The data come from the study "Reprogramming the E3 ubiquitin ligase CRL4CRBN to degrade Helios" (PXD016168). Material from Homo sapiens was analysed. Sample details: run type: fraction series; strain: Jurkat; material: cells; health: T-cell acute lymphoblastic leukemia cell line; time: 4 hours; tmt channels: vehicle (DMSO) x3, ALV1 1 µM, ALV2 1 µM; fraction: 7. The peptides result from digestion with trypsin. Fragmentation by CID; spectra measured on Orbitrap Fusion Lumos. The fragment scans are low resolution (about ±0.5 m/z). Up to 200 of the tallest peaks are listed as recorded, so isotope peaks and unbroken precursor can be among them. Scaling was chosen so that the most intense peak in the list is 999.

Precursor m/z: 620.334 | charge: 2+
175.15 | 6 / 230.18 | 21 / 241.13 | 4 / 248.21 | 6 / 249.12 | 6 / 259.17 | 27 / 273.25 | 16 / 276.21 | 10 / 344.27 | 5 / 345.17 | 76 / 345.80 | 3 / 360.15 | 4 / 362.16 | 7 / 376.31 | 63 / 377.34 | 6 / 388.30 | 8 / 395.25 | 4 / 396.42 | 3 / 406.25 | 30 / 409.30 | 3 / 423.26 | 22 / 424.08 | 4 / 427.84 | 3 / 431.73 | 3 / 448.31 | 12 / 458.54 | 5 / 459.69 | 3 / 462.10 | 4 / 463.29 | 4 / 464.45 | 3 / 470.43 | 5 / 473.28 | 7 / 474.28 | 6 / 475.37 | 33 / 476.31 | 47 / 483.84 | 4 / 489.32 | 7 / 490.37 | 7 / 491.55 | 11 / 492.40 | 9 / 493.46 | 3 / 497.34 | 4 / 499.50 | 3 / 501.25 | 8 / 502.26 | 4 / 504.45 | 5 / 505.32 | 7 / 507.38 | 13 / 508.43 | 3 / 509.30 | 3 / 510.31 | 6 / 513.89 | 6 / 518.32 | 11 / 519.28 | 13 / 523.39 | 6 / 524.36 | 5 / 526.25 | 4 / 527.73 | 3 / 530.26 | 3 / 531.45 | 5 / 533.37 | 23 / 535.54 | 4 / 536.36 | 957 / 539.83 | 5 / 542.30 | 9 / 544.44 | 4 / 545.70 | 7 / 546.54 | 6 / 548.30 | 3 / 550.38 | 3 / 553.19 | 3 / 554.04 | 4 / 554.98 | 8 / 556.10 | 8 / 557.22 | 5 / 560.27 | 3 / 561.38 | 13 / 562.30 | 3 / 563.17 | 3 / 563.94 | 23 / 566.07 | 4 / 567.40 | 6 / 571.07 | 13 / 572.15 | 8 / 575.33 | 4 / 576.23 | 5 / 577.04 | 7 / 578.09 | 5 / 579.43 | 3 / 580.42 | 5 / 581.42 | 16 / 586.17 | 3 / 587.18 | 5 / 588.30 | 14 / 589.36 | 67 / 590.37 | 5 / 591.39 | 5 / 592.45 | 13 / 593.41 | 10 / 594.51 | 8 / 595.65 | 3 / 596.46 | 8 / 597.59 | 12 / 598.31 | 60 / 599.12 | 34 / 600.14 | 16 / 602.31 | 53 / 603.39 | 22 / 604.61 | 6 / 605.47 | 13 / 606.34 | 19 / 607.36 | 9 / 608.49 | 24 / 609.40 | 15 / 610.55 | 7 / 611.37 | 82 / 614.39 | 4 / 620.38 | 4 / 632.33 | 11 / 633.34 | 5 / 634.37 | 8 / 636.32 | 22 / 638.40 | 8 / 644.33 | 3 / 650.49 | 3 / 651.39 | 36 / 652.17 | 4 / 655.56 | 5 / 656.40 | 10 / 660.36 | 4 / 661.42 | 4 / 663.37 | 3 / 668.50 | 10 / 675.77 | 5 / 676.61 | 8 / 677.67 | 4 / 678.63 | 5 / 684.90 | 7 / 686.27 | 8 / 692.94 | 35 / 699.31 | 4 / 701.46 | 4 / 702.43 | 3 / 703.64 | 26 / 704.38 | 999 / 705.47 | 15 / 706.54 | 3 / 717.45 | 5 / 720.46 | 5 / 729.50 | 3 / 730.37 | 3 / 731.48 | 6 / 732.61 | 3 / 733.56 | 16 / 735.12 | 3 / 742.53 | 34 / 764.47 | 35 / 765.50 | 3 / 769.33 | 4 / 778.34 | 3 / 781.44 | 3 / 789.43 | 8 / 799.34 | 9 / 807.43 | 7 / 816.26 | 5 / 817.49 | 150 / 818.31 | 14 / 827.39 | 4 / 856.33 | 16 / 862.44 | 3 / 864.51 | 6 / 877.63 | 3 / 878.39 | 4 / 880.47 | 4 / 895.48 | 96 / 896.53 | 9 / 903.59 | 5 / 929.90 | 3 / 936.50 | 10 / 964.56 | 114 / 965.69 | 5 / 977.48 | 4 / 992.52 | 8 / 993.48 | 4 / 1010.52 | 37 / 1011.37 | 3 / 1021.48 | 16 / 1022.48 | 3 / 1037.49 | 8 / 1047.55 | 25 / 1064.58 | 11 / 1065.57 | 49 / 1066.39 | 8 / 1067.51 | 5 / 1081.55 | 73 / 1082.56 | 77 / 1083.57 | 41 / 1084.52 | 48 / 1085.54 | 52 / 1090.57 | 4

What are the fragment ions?
423.26: y3
536.36: y4
651.39: y5
764.47: y6
895.48: y7
345.17: b1
476.31: b2
589.36: b3
704.38: b4
817.49: b5
964.56: b6
1065.57: b7
259.17: y2-NH3
406.25: y3-NH3
1047.55: b7-H2O
611.37: p-H2O^2+
424.08: y3 isotope
590.37: b3 isotope
705.47: b4 isotope
765.50: y6 isotope
818.31: b5 isotope
896.53: y7 isotope
965.69: b6 isotope
1066.39: b7 isotope

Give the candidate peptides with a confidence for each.
[TMT6plex]-DMLDIFTR
Confidence: 0.99

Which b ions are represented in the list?
b1, b2, b3, b4, b5, b6 and b7.

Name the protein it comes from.
Signal peptide peptidase-like 2B (SPPL2B, Q8TCT7), residues 147 to 154.